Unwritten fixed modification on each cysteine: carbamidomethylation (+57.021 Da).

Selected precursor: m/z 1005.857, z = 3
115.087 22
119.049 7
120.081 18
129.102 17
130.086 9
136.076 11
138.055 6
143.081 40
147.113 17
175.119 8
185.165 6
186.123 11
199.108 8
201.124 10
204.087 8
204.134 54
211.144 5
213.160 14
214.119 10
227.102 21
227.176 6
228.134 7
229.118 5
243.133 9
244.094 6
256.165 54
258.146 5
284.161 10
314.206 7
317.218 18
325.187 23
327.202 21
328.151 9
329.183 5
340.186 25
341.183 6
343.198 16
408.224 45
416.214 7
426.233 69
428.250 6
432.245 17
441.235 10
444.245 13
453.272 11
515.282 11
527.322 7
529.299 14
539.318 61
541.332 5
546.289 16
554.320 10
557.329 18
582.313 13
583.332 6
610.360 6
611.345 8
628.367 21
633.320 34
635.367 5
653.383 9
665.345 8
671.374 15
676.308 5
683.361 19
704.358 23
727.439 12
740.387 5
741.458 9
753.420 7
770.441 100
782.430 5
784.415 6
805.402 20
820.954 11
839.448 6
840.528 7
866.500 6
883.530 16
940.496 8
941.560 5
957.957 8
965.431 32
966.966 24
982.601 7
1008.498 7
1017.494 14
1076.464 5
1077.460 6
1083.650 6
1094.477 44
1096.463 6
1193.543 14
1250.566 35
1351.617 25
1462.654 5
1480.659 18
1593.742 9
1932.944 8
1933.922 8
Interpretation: (carb)-VLSTLNVLVTPELLETGVECTASNDLGK (99%)
Modified residues: carbamylation on the N-terminus; Formula: C129H219N33O47S; Theoretical neutral mass: 3014.5482 Da; Explained intensity: 78%; Taxon: Homo sapiens; Residues whose order the peaks leave open: P11-L13
Fragment annotation: 147.11 -> y1; 204.13 -> y2; 317.22 -> y3; 432.25 -> y4; 546.29 -> y5; 633.32 -> y6; 704.36 -> y7; 805.40 -> y8; 965.43 -> y9; 1094.48 -> y10; 1193.54 -> y11; 1250.57 -> y12; 1351.62 -> y13; 676.31 -> y13++; 1480.66 -> y14; 1593.74 -> y15; 966.97 -> y18++; 1017.49 -> y19++; 143.08 -> b1; 256.17 -> b2; 343.20 -> b3; 444.25 -> b4; 557.33 -> b5; 671.37 -> b6; 770.44 -> b7; 883.53 -> b8; 982.60 -> b9; 1083.65 -> b10; 129.10 -> y1-H2O; 130.09 -> y1-NH3; 186.12 -> y2-H2O; 1076.46 -> y10-H2O; 1077.46 -> y10-NH3; 1462.65 -> y14-H2O; 957.96 -> y18-H2O++; 325.19 -> b3-H2O; 426.23 -> b4-H2O; 539.32 -> b5-H2O; 753.42 -> b7-NH3; 866.50 -> b8-NH3; 115.09 -> a1; 185.17 -> internal VL-CO; 199.11 -> internal TP; 201.12 -> internal LS; 213.16 -> internal VL; 214.12 -> internal NV; 227.10 -> internal PE; 227.18 -> internal LL; 228.13 -> internal LN; 229.12 -> internal VE; 243.13 -> internal EL; 258.15 -> internal TGV; 314.21 -> internal LVT; 327.20 -> internal LNV; 328.15 -> internal TPE; 329.18 -> internal TLN; 340.19 -> internal PEL; 416.21 -> internal STLN; 428.25 -> internal TLNV; 441.24 -> internal TPEL; 453.27 -> internal PELL; 582.31 -> internal PELLE; 683.36 -> internal PELLET

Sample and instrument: The sample was obtained from Homo sapiens. The sample: material: cell line; strain: 59M. Digestion protease: trypsin. How were the ions fragmented? By HCD.